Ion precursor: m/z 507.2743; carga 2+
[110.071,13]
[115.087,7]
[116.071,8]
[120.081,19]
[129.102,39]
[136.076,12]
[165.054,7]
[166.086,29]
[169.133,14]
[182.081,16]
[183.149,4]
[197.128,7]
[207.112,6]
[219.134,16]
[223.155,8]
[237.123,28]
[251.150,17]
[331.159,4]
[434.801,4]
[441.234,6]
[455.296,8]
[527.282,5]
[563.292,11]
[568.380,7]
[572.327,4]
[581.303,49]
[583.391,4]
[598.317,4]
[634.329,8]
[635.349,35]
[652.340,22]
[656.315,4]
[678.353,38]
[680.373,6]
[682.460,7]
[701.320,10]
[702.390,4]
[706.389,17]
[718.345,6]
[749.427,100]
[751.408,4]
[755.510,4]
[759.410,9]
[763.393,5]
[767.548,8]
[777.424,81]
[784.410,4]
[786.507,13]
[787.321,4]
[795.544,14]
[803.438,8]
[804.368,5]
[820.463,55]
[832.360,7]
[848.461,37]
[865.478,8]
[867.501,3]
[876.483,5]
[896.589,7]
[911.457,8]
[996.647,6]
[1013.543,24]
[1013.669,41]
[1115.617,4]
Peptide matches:
1. HLKSDPVAF	near certain, 99%
Mods: none | Molecular formula: C47H72N12O13 | Mass error: -0.1 ppm | Intensity explained: 54% | Bond coverage: 6 of 8 | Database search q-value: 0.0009 | Protein match: Lysine-specific demethylase hairless (HR, O43593) | Neutral mass: 1012.534 Da | Residues the ladder does not order: K3-D5
What each peak is:
y1 166.086
y2 237.123
y7 763.393
y8 876.483
b2 251.150
b5 581.303
b6 678.353
b7 777.424
b8 848.461
b5-H2O 563.292
b7-H2O 759.410
a2 223.155
a7 749.427
a8 820.463
parent 1013.543
int KSD 331.159
imm(H) 110.071
imm(F) 120.081

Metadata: Sample details: organism: Homo sapiens infected with Mycobacterium bovis BCG; strain: THP-1; material: macrophage-like cells (PMA-differentiated); treatment: infection with BCG-GFP; extract: HLA class I-bound peptides (W6/32 immunoprecipitation); fraction: pooled odd HPLC fractions. The workflow contained no protease digestion step. Data acquired on Orbitrap Fusion Lumos.